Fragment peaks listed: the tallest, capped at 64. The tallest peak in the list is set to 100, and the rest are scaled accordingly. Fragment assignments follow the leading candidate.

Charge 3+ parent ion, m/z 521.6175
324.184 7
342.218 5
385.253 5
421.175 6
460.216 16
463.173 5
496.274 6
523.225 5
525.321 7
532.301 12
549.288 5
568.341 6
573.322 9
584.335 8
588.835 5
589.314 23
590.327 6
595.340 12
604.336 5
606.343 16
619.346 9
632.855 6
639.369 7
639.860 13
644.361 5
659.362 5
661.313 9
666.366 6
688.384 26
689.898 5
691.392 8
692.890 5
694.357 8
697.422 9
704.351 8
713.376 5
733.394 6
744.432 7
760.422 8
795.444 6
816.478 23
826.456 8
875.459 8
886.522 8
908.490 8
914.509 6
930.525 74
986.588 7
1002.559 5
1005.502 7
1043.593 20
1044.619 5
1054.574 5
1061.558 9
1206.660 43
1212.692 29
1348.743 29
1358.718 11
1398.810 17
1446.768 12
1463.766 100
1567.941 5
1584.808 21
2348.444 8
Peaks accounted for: 1463.766 is y13; 930.525 is y8; 1206.660 is y10; 1348.743 is y12; 688.384 is y6; 816.478 is y7; 589.314 is y5; 1043.593 is y9; 875.459 is b8; 666.366 is y12-17^2+
ID: VDAAYLNKVELEAK
Conf.: high
Error: -2.9 ppm | Explained intensity: 44% | From protein: Keratin, type II cytoskeletal 4 (KRT4, P19013) | Measured neutral mass: 1561.831 Da | Cleavage: one end was not made by the enzyme

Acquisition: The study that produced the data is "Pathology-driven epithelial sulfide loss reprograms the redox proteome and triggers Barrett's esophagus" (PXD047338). Material from Homo sapiens was analysed. Sample details: material: esophageal biopsy. Cleaved with trypsin. Spectra from timsTOF Pro 2.